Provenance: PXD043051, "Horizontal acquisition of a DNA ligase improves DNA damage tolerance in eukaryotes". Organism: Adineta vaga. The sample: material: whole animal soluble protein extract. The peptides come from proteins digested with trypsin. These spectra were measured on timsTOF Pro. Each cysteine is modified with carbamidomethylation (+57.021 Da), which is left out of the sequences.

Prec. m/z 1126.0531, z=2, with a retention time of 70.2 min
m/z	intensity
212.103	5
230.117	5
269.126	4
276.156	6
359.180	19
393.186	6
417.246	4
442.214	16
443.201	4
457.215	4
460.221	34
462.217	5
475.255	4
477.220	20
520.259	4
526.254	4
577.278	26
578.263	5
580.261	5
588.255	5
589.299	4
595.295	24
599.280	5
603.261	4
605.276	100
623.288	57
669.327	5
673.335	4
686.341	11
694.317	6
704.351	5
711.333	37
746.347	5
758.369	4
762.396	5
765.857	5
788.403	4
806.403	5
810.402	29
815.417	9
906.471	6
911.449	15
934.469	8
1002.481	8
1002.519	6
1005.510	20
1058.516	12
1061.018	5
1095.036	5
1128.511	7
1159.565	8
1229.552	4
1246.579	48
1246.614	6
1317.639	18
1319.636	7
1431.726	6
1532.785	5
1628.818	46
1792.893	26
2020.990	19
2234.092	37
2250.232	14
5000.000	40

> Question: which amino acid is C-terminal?
Residue: lysine (K).

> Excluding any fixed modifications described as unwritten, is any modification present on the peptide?
None to report.

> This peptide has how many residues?
Residue count: 20.

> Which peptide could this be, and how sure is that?
MVQTYPTLASTFTVGQSYEK
Confidence: 99%

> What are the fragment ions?
276.156 (y2+), 526.254 (y4+), 711.333 (y6+), 810.402 (y7+), 911.449 (y8+), 1058.516 (y9+), 1159.565 (y10+), 1317.639 (y12+), 1628.818 (y15+), 2020.990 (y18+), 359.180 (b3+), 460.221 (b4+), 623.288 (b5+), 934.469 (b8+), 1005.510 (b9+), 806.403 (y15-NH3++), 1002.481 (y18-NH3++), 442.214 (b4-H2O+), 443.201 (b4-NH3+), 605.276 (b5-H2O+), 595.295 (a5+), 906.471 (a8+), 475.255 (int YPTL)

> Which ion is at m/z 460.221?
You are looking at b4+ at m/z 460.221, which corresponds to the first 4 residues (MVQT), charge 1+.

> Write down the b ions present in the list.
b3, b4, b5, b8 and b9.